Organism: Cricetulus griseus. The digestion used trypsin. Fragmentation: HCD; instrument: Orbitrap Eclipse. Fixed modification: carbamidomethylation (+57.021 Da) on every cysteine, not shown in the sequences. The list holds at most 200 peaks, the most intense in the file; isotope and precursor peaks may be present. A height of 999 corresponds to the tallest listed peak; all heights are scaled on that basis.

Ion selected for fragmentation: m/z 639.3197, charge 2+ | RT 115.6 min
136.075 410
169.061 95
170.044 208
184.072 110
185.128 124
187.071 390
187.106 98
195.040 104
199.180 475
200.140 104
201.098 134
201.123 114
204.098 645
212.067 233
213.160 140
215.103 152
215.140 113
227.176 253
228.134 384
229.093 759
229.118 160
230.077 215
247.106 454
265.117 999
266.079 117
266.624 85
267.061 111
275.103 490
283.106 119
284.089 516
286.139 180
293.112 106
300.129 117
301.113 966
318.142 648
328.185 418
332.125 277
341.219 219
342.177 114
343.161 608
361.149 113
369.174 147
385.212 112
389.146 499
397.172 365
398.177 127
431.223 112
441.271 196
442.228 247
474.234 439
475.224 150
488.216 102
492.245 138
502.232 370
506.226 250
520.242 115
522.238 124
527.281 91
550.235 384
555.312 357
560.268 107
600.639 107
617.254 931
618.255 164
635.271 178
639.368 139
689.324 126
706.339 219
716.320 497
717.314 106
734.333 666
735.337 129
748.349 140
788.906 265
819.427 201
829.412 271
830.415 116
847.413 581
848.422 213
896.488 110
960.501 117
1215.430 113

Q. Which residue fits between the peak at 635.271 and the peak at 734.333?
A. A difference of 99.062 is observed; it matches valine (V), residue mass 99.068.

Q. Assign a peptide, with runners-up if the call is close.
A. {"EYGGLDVLINNA": "firm, 99%"}

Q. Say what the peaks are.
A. imm Y at 136.075 | y2-NH3 at 187.071 | internal DV-CO at 187.106 | internal LI-CO at 199.180 | internal IN-CO at 200.140 | internal NN-CO at 201.098 | internal LD-CO at 201.123 | y2 at 204.098 | internal VL at 213.160 | internal DV at 215.103 | internal LI at 227.176 | internal IN at 228.134 | internal NN at 229.093 | internal LD at 229.118 | a2 at 265.117 | b2-H2O at 275.103 | internal GLD at 286.139 | b2 at 293.112 | y3-H2O at 300.129 | y3-NH3 at 301.113 | y3 at 318.142 | internal LDV at 328.185 | b3-H2O at 332.125 | internal LIN at 341.219 | internal INN at 342.177 | internal GGLD at 343.161 | b4-H2O at 389.146 | y4 at 431.223 | internal LDVL at 441.271 | a5 at 492.245 | b5-H2O at 502.232 | b5 at 520.242 | y5-NH3 at 527.281 | b6-H2O at 617.254 | b6-H2O M+1 at 618.255 | b6 at 635.271 | a7 at 706.339 | b7-H2O at 716.320 | b7 at 734.333 | b7 M+1 at 735.337 | a8 at 819.427 | b8-H2O at 829.412 | b8-H2O M+1 at 830.415 | b8 at 847.413 | b8 M+1 at 848.422 | b9 at 960.501